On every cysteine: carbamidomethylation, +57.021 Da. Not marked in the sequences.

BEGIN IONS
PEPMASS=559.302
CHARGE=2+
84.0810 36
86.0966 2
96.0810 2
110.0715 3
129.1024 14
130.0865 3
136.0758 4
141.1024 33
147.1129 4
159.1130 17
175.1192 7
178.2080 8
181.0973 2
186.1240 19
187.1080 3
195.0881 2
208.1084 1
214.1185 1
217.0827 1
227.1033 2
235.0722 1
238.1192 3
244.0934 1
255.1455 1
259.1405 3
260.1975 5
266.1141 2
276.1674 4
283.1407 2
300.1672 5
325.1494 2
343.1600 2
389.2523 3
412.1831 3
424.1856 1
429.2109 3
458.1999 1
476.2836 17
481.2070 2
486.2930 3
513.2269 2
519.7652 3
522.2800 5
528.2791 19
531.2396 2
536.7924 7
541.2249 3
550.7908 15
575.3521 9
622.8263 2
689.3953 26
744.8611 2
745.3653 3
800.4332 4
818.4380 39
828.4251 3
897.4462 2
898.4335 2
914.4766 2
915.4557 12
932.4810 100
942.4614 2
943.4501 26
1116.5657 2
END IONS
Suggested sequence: no peptide assigned

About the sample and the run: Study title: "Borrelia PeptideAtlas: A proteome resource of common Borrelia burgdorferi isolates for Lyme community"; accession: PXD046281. The material is from Borreliella burgdorferi. Experimental condition: run type: fraction series; strain: B31-5A4; extract: total proteome, high pH reversed-phase fractionation; fraction: fraction 8.